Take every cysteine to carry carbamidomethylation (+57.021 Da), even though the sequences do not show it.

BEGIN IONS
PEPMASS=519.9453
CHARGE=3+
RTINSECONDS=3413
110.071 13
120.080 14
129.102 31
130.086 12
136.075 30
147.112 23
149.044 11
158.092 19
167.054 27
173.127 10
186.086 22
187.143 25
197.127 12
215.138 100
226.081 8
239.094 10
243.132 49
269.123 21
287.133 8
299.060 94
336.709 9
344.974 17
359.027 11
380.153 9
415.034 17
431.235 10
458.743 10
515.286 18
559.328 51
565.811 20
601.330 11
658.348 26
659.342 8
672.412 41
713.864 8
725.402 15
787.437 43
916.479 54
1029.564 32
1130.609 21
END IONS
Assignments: 129.102 (y1-H2O), 130.086 (y1-NH3), 147.112 (y1), 158.092 (internal NA-CO), 186.086 (internal NA), 215.138 (a2), 243.132 (b2), 269.123 (internal NAT-H2O), 287.133 (internal NAT), 336.709 (y6^2), 458.743 (y8^2), 515.286 (y9^2), 559.328 (y5), 565.811 (y10^2), 601.330 (y11^2), 658.348 (y12^2), 672.412 (y6), 713.864 (y13-H2O^2), 787.437 (y7), 916.479 (y8), 1029.564 (y9), 1130.609 (y10)
Assignment: LENATLEDLGQARK
Certainty: 0.99
Competing matches: none in contention
PTMs: none
Error: -1.1 ppm
Bonds covered: 9 of 13
Measured neutral mass: 1556.814 Da
Order not shown by the fragments: L1-E2, G10-R13

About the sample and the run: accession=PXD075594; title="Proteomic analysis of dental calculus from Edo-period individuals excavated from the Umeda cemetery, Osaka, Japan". Experimental condition: organism: Homo sapiens; material: dental calculus (archaeological). The protease here was trypsin. Instrument = Q Exactive Plus; fragmentation = HCD.